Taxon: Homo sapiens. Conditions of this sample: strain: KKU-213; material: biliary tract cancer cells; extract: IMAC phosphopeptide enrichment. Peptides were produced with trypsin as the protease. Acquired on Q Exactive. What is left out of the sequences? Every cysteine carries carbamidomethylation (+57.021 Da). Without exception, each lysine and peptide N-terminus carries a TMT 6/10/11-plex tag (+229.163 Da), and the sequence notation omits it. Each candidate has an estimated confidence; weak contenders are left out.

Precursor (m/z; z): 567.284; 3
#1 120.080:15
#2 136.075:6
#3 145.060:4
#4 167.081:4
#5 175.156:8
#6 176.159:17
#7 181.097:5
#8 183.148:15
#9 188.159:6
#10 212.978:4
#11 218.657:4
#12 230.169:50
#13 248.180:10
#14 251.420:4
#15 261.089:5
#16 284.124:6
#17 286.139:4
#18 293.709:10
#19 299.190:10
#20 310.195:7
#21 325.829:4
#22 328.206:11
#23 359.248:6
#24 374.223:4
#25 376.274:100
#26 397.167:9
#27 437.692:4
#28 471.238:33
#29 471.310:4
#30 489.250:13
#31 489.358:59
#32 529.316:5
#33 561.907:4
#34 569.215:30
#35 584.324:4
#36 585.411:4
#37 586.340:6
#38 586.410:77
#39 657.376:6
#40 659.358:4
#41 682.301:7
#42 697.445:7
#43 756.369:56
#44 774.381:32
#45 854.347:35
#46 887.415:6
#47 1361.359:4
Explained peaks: 376.274 -> y1, 586.410 -> y3, 489.358 -> y2, 756.369 -> b6-98, 230.169 -> cleaved tag, 854.347 -> b6, 471.238 -> b3-98, 569.215 -> b3, 293.709 -> y3^2+, 397.167 -> b1, 682.301 -> b4, 697.445 -> y4-18, 887.415 -> b7-98, 359.248 -> y1-17, 261.089 -> internal-ME, 584.324 -> b4-98, 286.139 -> internal-GDL
Putative peptide: S[Phospho]GDLGDMEPLK
Estimated probability: 99%
Monoisotopic mass: 1698.8305 Da | Intensity explained: 68% | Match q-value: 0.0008 | Taxon: Homo sapiens | Observed mass: 1698.830 Da | Residues whose order the peaks leave open: G2-D3, G5-D6, M7-E8